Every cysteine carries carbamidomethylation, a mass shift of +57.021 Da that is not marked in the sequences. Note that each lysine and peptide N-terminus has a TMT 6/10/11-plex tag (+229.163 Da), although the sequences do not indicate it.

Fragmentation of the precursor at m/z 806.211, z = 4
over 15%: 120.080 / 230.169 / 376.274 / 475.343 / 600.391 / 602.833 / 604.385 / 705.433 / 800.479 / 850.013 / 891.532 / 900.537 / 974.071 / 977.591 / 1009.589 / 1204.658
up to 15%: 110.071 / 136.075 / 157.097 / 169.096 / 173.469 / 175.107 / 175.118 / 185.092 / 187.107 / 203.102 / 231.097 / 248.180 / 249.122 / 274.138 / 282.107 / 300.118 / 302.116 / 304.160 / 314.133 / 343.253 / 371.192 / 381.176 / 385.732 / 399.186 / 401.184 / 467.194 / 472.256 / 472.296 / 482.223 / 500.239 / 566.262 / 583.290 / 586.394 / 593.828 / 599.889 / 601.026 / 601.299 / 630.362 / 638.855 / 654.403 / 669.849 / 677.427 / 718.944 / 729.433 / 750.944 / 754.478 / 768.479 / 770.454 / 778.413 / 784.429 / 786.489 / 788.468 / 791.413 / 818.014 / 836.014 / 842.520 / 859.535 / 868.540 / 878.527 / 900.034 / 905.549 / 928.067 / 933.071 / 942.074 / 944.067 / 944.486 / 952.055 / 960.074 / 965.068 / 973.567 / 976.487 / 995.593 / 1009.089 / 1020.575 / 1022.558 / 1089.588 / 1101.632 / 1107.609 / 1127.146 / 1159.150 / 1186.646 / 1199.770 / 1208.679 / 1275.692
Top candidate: IETGVLKPGM[Oxidation]VVTFAPSN[Deamidated]VTTEVK
Certainty: secure
Modified residues: oxidation on M10 and deamidation on N18; Elemental formula: C137[13C]12H248N29[15N]3O43S; Theoretical neutral mass: 3220.8237 Da; Matched intensity: 73%; Order not shown by the fragments: T3-G4, P8-G9
Fragment ions:
Imm-F	120.08
int GV	157.10
int AP	169.10
int TT-CO	175.11
int PS	185.09
int TT	203.10
intact tag	230.17
int ET	231.10
int TF	249.12
int PSN[Deamidated]-H2O	282.11
int PSN[Deamidated]	300.12
int PGM[Oxidation]	302.12
b1	343.25
y1	376.27
int PSN[Deamidated]V	399.19
int PGM[Oxidation]V	401.18
b2	472.30
y2	475.34
y9-H2O^2+	593.83
b7^2+	600.39
int PGM[Oxidation]VVT	601.30
y9^2+	602.83
y3	604.39
b4	630.36
b9^2+	677.43
y4	705.43
b5	729.43
b10^2+	750.94
y5-H2O	788.47
b11^2+	800.48
b6	842.52
b12^2+	850.01
b13-H2O^2+	891.53
b13^2+	900.54
y6	905.55
b14-H2O^2+	965.07
b14^2+	974.07
b15^2+	1009.59
y7	1020.58
y8-H2O	1089.59
b17^2+	1101.63
y8	1107.61
b18^2+	1159.15
y9-H2O	1186.65
b7	1199.77
y9	1204.66
b19^2+	1208.68
y10	1275.69

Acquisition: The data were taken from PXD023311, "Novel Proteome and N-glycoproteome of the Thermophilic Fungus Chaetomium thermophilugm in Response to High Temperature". This one is from Thermochaetoides thermophila. Conditions of this sample: strain: CGMCC 3.17990; material: mycelium; medium: CCM medium; time: 3 days growth; temperature: 30, 50 and 55 °C mixed in one TMT set; fraction: 10. The proteins had been digested by trypsin. Instrument: Q Exactive Plus, HCD.